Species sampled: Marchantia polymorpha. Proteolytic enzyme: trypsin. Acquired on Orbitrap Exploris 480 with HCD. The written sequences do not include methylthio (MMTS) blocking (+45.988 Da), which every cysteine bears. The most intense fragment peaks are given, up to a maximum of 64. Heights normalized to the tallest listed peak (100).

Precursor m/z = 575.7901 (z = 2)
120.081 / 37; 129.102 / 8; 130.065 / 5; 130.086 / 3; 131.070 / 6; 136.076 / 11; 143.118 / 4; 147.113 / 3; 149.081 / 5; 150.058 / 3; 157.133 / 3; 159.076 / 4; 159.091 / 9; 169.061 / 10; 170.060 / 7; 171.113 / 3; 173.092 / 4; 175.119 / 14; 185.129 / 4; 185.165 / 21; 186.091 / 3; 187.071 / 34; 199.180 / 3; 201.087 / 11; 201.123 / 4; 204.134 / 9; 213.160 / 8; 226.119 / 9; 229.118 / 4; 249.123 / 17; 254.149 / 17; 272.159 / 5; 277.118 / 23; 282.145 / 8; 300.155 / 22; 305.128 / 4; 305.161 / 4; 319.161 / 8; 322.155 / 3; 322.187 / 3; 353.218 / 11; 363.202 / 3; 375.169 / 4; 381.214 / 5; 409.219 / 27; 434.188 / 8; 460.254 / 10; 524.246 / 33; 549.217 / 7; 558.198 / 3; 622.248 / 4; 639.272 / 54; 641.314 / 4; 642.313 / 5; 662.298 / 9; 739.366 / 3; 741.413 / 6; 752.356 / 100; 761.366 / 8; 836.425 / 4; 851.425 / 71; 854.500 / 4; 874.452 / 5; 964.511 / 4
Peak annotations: 175.119 y1+, 322.187 y2+, 409.219 y3+, 524.246 y4+, 639.272 y5+, 752.356 y6+, 851.425 y7+, 964.511 y8+, 187.071 b2+, 300.155 b3+, 305.161 y2-NH3+, 622.248 y5-NH3+, 169.061 b2-H2O+, 282.145 b3-H2O+, 381.214 b4-H2O+, 159.076 a2+, 272.159 a3+, 143.118 int. GI-CO, 171.113 int. GI, 185.165 int. IV-CO, 201.123 int. LD-CO, 213.160 int. IV, 229.118 int. LD, 120.081 imm. F
Hits:
1. EGIVLDDSFR	99%
Theoretical neutral mass: 1149.5666 Da; Mass error: -0.8 ppm; Share of listed intensity explained: 64%; Backbone bonds with an ion: 8 of 9; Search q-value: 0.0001; Order not shown by the fragments: E1-G2